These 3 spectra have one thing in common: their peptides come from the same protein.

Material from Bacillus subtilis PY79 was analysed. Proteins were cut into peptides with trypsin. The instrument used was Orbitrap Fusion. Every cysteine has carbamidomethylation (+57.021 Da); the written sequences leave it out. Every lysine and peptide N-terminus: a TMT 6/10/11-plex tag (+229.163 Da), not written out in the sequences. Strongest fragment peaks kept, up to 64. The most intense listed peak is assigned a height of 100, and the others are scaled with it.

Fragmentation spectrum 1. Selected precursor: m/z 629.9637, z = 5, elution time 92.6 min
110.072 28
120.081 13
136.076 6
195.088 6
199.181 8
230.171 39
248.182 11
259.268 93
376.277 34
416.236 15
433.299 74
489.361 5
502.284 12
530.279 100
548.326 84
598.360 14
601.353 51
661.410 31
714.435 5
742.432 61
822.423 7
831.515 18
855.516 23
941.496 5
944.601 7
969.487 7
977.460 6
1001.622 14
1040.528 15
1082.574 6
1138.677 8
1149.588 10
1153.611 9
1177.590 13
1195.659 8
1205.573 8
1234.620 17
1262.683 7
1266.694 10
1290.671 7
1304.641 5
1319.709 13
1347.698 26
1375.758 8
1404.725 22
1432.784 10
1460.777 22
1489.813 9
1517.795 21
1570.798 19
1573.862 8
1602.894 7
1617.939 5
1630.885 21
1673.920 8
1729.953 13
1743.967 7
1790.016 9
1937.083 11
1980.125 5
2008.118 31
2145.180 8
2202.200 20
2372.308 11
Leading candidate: GENVILLGEDKYFAHGLGILN(deam)GK (99%)
Explained peaks:
* 110.072 = Imm-H
* 120.081 = Imm-F
* 136.076 = Imm-Y
* 195.088 = internal HG
* 230.171 = intact tag
* 376.277 = y1
* 416.236 = b2
* 433.299 = y2
* 502.284 = a3
* 530.279 = b3
* 548.326 = y3
* 661.410 = y4
* 714.435 = a5
* 742.432 = b5
* 831.515 = y6
* 855.516 = b6
* 944.601 = y7
* 1001.622 = y8
* 1138.677 = y9
* 1790.016 = b12
* 1937.083 = b13
* 1980.125 = a14
* 2008.118 = b14
* 2145.180 = b15
* 2202.200 = b16
* 2372.308 = b18

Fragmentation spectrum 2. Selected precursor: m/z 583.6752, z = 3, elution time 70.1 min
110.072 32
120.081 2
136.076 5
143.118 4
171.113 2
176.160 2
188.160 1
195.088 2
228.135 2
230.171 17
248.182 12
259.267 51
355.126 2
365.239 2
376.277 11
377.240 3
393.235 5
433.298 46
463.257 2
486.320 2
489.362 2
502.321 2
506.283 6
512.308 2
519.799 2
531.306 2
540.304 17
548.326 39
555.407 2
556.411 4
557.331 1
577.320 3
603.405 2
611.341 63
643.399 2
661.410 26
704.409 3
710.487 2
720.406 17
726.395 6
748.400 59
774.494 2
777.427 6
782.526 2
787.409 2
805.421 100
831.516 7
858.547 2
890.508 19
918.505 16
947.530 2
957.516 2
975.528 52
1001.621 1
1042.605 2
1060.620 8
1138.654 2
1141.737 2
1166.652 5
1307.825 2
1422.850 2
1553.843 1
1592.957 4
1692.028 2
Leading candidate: YFAHGLGILN(deam)GK (99%)
Explained peaks:
* 110.072 = Imm-H
* 120.081 = Imm-F
* 136.076 = Imm-Y
* 143.118 = internal GL-28
* 171.113 = internal GL
* 195.088 = internal HG
* 228.135 = internal GLG
* 230.171 = intact tag
* 365.239 = a1
* 376.277 = y1
* 393.235 = b1
* 433.298 = y2
* 512.308 = a2
* 540.304 = b2
* 548.326 = y3
* 611.341 = b3
* 643.399 = y4-18
* 661.410 = y4
* 720.406 = a4
* 748.400 = b4
* 774.494 = y5
* 777.427 = a5
* 787.409 = b5-18
* 805.421 = b5
* 831.516 = y6
* 890.508 = a6
* 918.505 = b6
* 947.530 = a7
* 957.516 = b7-18
* 975.528 = b7
* 1001.621 = y8

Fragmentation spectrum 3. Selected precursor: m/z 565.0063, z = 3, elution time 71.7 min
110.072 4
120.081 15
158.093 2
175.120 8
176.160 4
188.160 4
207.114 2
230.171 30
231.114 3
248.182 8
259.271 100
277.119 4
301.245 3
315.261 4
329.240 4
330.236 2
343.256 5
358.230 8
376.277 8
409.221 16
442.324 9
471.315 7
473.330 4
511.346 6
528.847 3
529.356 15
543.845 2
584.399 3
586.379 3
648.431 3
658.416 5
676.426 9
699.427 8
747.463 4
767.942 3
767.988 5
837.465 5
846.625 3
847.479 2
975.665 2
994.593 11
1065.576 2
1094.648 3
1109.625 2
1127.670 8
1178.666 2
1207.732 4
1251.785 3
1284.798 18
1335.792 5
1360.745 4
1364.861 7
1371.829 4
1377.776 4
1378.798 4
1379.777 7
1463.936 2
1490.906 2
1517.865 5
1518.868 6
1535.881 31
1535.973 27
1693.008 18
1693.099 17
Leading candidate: QIIDKLN(deam)SFR (99%)
Explained peaks:
* 120.081 = Imm-F
* 158.093 = y1-17
* 175.120 = y1
* 230.171 = intact tag
* 330.236 = a1
* 358.230 = b1
* 409.221 = y3
* 471.315 = b2
* 528.847 = b5^2
* 584.399 = b3
* 586.379 = internal IDK
* 699.427 = b4
* 994.593 = y6
* 1109.625 = y7
* 1284.798 = b7
* 1335.792 = y9
* 1371.829 = b8
* 1693.008 = parent

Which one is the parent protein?
Protein-glutamine gamma-glutamyltransferase (tgl, P40746).

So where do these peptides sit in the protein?
GENVILLGEDKYFAHGLGILNGK (186-208), YFAHGLGILNGK (197-208), QIIDKLNSFR (209-218).

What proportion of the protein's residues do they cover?
The sequence coverage is 33 of 245 residues, equal to 13%.